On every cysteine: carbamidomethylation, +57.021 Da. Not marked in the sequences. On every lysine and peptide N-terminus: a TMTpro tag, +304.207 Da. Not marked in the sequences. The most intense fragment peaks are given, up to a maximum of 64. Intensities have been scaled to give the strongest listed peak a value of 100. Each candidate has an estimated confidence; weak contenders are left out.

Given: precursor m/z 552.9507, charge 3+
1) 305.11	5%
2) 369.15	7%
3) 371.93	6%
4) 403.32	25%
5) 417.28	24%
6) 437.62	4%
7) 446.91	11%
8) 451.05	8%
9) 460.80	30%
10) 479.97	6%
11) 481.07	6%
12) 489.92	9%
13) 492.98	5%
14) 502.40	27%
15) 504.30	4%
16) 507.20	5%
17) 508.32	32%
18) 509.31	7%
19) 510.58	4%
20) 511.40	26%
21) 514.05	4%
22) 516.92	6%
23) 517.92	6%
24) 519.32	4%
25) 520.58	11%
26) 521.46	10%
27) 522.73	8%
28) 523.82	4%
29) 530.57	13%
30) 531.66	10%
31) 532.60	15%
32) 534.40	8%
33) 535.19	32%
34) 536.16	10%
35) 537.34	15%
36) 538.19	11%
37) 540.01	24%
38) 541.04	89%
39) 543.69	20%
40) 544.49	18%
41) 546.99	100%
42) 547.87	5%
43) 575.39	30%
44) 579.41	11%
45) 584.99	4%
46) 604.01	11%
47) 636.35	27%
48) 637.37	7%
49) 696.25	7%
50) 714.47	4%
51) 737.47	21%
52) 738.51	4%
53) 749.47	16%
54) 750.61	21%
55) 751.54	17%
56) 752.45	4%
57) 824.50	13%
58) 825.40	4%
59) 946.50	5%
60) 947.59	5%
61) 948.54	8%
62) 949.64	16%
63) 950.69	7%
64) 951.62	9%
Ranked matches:
#1 ACCHSTGAGK, probability 99%
PTMs: only the fixed ones
Precursor error: -4.0 ppm
Bonds covered: 7 of 9
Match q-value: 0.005
Protein's organism: Homo sapiens
Residues the ladder does not order: A1-C3
Assignments: b4 2+ 417.28, b5 2+ 460.80, b6-H2O 2+ 502.40, y2 508.32, y2 isotope 509.31, b6 2+ 511.40, b7 2+ 540.01, parent-H2O 3+ 546.99, b8 2+ 575.39, y3 579.41, b9 2+ 604.01, y4 636.35, y4 isotope 637.37, b3 696.25, y5 737.47, y5 isotope 738.51, y6 824.50, y6 isotope 825.40

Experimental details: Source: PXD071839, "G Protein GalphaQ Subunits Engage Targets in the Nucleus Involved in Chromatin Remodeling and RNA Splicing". Sample: Homo sapiens. Recorded for this sample: strain: HEK293A; material: cells; extract: streptavidin pulldown of biotinylated proteins; multiplexed conditions: Galphaq(Q209L)-TurboID, Galphaq(wild type)-TurboID, TurboID-CaaX control. The peptides result from digestion with trypsin. Setup: Orbitrap Fusion, CID. Fragments were measured at unit resolution, so match them within 0.5 m/z.